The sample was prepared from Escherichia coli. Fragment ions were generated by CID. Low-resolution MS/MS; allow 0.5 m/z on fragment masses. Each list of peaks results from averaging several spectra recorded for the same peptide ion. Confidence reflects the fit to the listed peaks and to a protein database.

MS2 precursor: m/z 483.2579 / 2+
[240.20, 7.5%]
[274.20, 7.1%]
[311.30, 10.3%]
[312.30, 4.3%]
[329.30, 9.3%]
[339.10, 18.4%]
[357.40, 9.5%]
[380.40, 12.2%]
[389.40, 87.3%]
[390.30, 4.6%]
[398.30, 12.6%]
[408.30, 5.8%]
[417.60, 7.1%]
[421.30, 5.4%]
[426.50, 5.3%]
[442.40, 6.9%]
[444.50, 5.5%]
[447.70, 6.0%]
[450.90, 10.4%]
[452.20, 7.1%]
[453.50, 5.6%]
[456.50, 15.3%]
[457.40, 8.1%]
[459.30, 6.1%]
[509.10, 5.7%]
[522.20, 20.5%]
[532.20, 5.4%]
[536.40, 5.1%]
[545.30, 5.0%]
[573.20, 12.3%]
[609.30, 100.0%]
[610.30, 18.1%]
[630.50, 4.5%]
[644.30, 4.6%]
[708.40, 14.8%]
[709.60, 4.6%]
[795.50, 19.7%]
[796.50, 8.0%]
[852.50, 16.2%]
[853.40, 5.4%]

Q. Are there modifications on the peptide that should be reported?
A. Yes, the peptide is modified: oxidation on M7.

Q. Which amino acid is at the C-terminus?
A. The residue is arginine (R).

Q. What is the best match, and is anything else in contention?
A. IGSVSTM[+15.9949]VR (0.99)

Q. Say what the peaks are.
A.
y2	274.20
y3	421.30
y4	522.20
y5	609.30
y6	708.40
y7	795.50
y7++	398.30
y8	852.50
b4	357.40
b6	545.30
y7-H2O++	389.40
b3-H2O	240.20
b4-H2O	339.10
a4	329.30
y5 isotope	610.30
y6 isotope	709.60
y7 isotope	796.50
y8 isotope	853.40